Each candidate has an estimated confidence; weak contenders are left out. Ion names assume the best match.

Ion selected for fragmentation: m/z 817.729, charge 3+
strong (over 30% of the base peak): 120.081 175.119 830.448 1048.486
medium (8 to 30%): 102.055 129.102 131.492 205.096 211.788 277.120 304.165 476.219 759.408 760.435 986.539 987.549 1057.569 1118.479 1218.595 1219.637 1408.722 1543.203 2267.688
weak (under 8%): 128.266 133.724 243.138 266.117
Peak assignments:
mz,ion
175.119,y1 +R
476.219,y3 +WD
759.408,y6 +AVL
830.448,y7 +A
986.539,y9 +GV
1057.569,y10 +A
1118.479,b10
102.055,immonium E
120.081,immonium F
987.549,y9 isotope
Call: FDGHSFVEQAFEAGVAAVLWDR
Confidence: strong
Not ruled out: none close
Chemical formula: C113H159N29O33
Theoretical neutral mass: 2450.1655 Da
Share of listed intensity explained: 58%
Backbone bonds with an ion: 7 of 21
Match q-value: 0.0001
Precursor neutral mass: 2450.165 Da

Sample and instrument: The sample under study is from Bacillus subtilis subsp. subtilis str. 168. Recorded for this sample: strain: 168. Cleavage enzyme: trypsin. Spectra were acquired on Q Exactive.